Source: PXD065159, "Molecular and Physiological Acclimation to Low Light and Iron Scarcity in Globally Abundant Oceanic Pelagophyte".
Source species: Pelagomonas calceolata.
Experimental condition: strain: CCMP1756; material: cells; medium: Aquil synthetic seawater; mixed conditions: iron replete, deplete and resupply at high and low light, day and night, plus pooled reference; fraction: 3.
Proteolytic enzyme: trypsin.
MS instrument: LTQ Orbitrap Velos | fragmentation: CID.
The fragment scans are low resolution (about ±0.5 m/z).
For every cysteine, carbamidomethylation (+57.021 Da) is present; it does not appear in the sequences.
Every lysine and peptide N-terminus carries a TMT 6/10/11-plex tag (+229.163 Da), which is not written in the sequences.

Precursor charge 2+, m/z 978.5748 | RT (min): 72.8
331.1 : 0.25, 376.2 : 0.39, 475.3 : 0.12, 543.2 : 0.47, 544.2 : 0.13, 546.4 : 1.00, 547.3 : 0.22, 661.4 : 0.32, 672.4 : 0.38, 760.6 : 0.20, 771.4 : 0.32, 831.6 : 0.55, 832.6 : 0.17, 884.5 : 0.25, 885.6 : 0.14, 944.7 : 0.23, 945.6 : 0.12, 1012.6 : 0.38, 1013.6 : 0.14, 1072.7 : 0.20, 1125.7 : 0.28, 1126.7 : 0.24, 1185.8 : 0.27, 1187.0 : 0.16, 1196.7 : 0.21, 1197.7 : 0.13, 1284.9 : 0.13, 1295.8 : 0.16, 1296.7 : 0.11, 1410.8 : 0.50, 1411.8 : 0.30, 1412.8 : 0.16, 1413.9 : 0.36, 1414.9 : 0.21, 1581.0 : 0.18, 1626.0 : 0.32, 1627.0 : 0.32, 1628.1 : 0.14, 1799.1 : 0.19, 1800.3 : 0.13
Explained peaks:
m/z 376.2: y1
m/z 475.3: y2
m/z 546.4: y3
m/z 661.4: y4
m/z 760.6: y5
m/z 831.6: y6
m/z 944.7: y7
m/z 1072.7: y8
m/z 1185.8: y9
m/z 1284.9: y10
m/z 1413.9: y11
m/z 1626.0: y13
m/z 331.1: b1
m/z 543.2: b3
m/z 672.4: b4
m/z 771.4: b5
m/z 884.5: b6
m/z 1012.6: b7
m/z 1125.7: b8
m/z 1196.7: b9
m/z 1295.8: b10
m/z 1410.8: b11
m/z 1581.0: b13
m/z 544.2: b3 13C
m/z 547.3: y3 13C
m/z 832.6: y6 13C
m/z 885.6: b6 13C
m/z 945.6: y7 13C
m/z 1013.6: b7 13C
m/z 1126.7: b8 13C
m/z 1187.0: y9 13C
m/z 1197.7: b9 13C
m/z 1296.7: b10 13C
m/z 1411.8: b11 13C
m/z 1414.9: y11 13C
m/z 1627.0: y13 13C
Candidate: TPDEVLQIAVDAVK 99%
Mods: only the fixed ones | Formula: C82[13C]8H152N18[15N]2O27 | Error: +0.3 ppm | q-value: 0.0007 | Neutral mass: 1955.135 Da